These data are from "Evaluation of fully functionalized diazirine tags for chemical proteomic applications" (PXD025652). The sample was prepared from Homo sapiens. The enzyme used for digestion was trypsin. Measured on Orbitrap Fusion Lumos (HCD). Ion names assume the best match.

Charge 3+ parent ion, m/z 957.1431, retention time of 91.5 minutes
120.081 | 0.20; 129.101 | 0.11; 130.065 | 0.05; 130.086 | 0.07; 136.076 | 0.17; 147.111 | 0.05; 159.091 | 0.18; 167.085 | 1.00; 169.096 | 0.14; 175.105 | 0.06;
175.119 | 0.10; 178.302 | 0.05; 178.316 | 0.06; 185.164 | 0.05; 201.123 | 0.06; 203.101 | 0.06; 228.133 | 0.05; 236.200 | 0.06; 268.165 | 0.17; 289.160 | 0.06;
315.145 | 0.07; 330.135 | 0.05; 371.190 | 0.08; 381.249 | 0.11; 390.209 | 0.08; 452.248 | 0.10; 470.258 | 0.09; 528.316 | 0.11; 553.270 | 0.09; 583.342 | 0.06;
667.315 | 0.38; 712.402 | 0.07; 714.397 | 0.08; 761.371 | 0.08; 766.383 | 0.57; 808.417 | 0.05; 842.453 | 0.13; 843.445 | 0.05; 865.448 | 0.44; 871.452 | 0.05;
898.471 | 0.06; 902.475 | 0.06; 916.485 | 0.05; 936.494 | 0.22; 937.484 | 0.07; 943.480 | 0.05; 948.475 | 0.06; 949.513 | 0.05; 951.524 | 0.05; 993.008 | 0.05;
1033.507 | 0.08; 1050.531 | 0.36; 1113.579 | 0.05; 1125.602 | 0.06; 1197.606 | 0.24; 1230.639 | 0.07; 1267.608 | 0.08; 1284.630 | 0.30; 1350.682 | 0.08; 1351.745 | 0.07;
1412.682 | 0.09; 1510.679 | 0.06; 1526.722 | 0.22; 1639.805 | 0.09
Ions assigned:
y1: 175.119
y2: 289.160
y3: 390.209
y4: 553.270
y5: 667.315
y6: 766.383
y7: 865.448
y8: 936.494
y9: 1050.531
y10: 1197.606
y11: 1284.630
y12: 1412.682
y13: 1526.722
y14: 1639.805
b2: 203.101
b4: 371.190
b5: 470.258
b6: 583.342
b8: 916.485
b10: 1230.639
y9-NH3: 1033.507
y11-NH3: 1267.608
b5-H2O: 452.248
b7-H2O: 712.402
b8-H2O: 898.471
a2: 175.105
int. PA: 169.096
int. IN: 228.133
int. PAV: 268.165
int. WQ: 315.145
int. PAVL: 381.249
int. PAVLF: 528.316
int. PAVLFW: 714.397
imm F: 120.081
imm Y: 136.076
imm W: 159.091
Proposed peptide: TTPAVLFWQWINQSFNAVVNYTNR
Confidence: probable, 90%
PTMs: none; Chemical formula: C134H193N35O36; Calculated monoisotopic mass: 2868.4347 Da; Precursor mass error: -9.5 ppm; Explained intensity: 67%; Cleavages seen: 19 of 23; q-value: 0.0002; Organism: Homo sapiens; Stretches of unproven order: P3-A4, F7-W8, Q9-W10